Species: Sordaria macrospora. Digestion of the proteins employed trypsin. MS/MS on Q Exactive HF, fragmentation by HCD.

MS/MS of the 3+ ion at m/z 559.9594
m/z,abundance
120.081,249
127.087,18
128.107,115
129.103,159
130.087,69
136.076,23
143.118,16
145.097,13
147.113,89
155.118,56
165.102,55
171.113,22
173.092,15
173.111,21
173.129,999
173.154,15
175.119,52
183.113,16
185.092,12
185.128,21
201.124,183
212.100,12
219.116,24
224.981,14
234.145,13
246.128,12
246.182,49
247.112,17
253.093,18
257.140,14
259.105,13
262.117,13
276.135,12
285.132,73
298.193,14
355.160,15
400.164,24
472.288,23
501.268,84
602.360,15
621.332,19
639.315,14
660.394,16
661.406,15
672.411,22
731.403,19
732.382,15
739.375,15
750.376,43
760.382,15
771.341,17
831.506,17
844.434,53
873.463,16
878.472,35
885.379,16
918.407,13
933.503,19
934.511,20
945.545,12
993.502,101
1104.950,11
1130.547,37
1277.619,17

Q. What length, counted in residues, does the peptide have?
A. Residue count: 14.

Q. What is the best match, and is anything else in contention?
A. TVTVFHDKENFNVK - confident, 99%

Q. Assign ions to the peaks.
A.
| m/z | ion |
|---|---|
| 120.081 | imm. F |
| 129.103 | y1-H2O |
| 130.087 | y1-NH3 |
| 147.113 | y1 |
| 173.129 | a2 |
| 183.113 | b2-H2O |
| 201.124 | b2 |
| 246.182 | y2 |
| 253.093 | HD internal |
| 257.140 | FH-CO internal |
| 262.117 | NF internal |
| 285.132 | FH internal |
| 400.164 | FHD internal |
| 621.332 | y5 |
| 639.315 | y10++ |
| 739.375 | y12++ |
| 750.376 | y6 |
| 878.472 | y7 |
| 993.502 | y8 |
| 1130.547 | y9 |
| 1277.619 | y10 |

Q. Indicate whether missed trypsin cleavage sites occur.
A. 1, after K8.

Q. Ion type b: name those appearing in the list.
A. b2.

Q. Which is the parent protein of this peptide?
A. Uncharacterized protein (SMACR_04973, A0A8S8ZAG3), residues 33 to 46.

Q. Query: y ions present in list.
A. y1, y2, y5, y6, y7, y8, y9, y10 and y12.